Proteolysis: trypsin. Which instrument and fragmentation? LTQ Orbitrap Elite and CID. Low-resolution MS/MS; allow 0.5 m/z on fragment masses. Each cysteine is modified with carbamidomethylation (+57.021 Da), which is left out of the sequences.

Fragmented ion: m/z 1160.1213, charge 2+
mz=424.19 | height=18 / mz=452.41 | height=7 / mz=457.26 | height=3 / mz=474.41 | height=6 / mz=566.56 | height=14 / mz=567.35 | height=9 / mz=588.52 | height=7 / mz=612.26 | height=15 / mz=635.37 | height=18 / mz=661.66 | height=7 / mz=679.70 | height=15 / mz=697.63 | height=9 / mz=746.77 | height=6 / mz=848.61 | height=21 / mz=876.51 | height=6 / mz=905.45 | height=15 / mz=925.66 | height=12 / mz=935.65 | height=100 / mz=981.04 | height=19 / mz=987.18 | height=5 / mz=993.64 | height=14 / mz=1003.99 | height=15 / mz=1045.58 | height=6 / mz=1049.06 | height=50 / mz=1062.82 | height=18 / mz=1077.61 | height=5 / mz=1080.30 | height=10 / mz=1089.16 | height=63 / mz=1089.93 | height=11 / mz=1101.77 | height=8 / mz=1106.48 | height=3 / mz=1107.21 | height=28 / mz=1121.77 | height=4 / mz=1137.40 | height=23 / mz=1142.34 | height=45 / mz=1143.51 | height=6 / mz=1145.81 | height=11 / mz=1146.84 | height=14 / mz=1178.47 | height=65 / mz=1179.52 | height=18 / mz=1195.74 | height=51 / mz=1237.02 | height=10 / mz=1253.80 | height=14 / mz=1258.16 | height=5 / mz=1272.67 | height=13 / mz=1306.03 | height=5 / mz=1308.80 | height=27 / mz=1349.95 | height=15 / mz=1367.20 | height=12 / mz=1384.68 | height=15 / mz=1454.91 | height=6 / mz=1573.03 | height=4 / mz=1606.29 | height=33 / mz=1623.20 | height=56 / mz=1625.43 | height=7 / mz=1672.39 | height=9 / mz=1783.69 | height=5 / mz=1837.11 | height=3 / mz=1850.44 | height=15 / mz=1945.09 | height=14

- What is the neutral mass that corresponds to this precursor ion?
  Computed: 2318.228 Da. Method: (m/z − 1.00728) × 2.

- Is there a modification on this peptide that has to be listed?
  None.

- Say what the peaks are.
  474.41 -> y4 | 588.52 -> y5 | 848.61 -> y7 | 935.65 -> y8 | 1049.06 -> y9 | 1195.74 -> y10 | 1308.80 -> y11 | 1623.20 -> y14 | 925.66 -> y16^2+ | 697.63 -> b7 | 1384.68 -> b13 | 1945.09 -> b18 | 457.26 -> y4-NH3 | 452.41 -> b5-H2O | 566.56 -> b6-H2O | 993.64 -> b10-H2O | 1106.48 -> b11-H2O | 1253.80 -> b12-H2O | 1454.91 -> b14-NH3

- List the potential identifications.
  EGSPVNLGEQIFLSIFNVVTR, 0.99